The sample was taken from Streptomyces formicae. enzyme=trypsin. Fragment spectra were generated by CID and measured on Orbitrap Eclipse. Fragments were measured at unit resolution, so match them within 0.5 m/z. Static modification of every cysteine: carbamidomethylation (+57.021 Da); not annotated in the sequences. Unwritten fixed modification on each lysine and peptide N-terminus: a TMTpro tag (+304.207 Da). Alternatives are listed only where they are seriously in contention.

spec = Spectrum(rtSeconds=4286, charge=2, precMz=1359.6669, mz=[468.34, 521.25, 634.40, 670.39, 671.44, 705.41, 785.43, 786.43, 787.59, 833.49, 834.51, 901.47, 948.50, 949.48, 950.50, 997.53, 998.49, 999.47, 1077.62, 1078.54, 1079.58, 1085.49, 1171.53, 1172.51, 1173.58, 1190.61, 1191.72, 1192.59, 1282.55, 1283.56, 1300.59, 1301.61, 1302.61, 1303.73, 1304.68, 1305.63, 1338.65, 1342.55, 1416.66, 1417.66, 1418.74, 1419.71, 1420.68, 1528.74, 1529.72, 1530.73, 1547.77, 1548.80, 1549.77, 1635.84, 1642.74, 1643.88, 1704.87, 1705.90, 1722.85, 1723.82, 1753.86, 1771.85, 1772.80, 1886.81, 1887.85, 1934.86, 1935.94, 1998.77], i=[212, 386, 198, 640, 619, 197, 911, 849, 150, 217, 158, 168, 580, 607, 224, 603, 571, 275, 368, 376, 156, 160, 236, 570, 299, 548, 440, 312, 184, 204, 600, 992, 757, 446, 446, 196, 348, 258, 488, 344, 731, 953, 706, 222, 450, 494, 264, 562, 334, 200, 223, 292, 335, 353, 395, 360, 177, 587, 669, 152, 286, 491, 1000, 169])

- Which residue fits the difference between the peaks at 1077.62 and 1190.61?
  The gap amounts to 112.99; the matching residue is leucine or isoleucine (L/I) at residue mass 113.08.

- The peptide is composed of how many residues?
  Peptide length = 22 residues.

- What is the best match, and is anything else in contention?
  TDLAQDEILDESSPDDTTPVPR (0.99)

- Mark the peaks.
  y4 = 468.34, y6 = 670.39, y7 = 785.43, y9 = 997.53, y11 = 1171.53, y12 = 1300.59, y14 = 1528.74, b2 = 521.25, b3 = 634.40, b4 = 705.41, b5 = 833.49, b6 = 948.50, b7 = 1077.62, b8 = 1190.61, b10 = 1418.74, b11 = 1547.77, y12-H2O = 1282.55, y12-NH3 = 1283.56, y16-NH3 = 1753.86, b11-NH3 = 1530.73, b8 isotope = 1191.72

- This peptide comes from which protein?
  Secreted subtilisin-like protease (KY5_1732, A0A291Q4P7), residues 342 to 363.